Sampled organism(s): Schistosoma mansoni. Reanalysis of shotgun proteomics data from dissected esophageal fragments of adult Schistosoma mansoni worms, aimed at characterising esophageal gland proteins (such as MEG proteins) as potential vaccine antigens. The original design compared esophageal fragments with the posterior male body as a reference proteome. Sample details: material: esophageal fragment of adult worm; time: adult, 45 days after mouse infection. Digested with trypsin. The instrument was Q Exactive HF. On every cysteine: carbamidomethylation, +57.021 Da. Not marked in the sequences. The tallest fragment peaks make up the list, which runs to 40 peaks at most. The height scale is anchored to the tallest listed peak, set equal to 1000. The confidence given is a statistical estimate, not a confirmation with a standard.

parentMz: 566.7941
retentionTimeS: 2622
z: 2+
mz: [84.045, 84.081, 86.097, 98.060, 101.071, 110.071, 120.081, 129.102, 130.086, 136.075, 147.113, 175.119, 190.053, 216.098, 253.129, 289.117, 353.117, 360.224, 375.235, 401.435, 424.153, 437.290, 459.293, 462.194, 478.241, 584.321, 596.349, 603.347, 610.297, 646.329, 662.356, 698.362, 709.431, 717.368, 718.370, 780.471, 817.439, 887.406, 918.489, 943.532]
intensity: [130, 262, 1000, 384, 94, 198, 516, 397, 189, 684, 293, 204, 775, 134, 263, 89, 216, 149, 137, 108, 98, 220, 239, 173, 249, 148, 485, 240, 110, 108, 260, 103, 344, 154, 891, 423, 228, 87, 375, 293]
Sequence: [Acetyl]-M[Oxidation]YALHVNVK
Certainty: 99%
Formula: C51H81N13O14S
Explained intensity: 55%
Bonds covered: 8 of 8
Fragment assignments: 84.081 = imm K-NH3 | 86.097 = imm L/I | 110.071 = imm H | 129.102 = y1-H2O | 130.086 = y1-NH3 | 136.075 = imm Y | 147.113 = y1 | 190.053 = b1 | 289.117 = b2-CH4SO | 353.117 = b2 | 360.224 = y3 | 424.153 = b3 | 459.293 = y4 | 596.349 = y5 | 610.297 = b5-CH4SO | 709.431 = y6 | 780.471 = y7 | 887.406 = b7 | 943.532 = y8